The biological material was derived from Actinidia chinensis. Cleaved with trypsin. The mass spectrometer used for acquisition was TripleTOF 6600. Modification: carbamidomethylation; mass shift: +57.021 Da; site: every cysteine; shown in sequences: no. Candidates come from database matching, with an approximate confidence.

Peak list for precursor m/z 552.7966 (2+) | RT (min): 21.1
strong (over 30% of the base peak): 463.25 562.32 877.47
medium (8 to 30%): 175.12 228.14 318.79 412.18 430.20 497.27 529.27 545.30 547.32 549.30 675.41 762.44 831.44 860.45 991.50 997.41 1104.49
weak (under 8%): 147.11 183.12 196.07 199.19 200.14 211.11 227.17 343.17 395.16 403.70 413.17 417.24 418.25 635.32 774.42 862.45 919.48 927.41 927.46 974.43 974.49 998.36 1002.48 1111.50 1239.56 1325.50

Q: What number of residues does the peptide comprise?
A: Its length is 10 residues.

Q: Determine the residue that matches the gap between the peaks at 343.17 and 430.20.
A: gap=87.03; residue=serine (S); residue mass=87.03

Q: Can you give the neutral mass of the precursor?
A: By the relation M = (m/z − 1.00728) × 2, M is 1103.579 Da.

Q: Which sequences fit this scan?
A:
1) LNDSLVSQTK | 0.99

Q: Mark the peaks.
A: 147.11 -> y1, 200.14 -> a2, 211.11 -> b2-NH3, 228.14 -> b2, 343.17 -> b3, 412.18 -> b4-H2O, 413.17 -> b4-NH3, 430.20 -> b4, 463.25 -> y4, 545.30 -> y5-NH3, 562.32 -> y5, 675.41 -> y6, 762.44 -> y7, 860.45 -> y8-NH3, 877.47 -> y8, 974.49 -> y9-NH3, 991.50 -> y9

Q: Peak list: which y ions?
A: y1, y4, y5, y6, y7, y8 and y9.

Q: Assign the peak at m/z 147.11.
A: The identity of the m/z 147.11 peak is y1: the last residue (K), charge 1+.

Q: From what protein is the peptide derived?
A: WEB family protein (CEY00_Acc05420, A0A2R6RJE1), residues 212 to 221.

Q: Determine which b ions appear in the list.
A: b2, b3 and b4.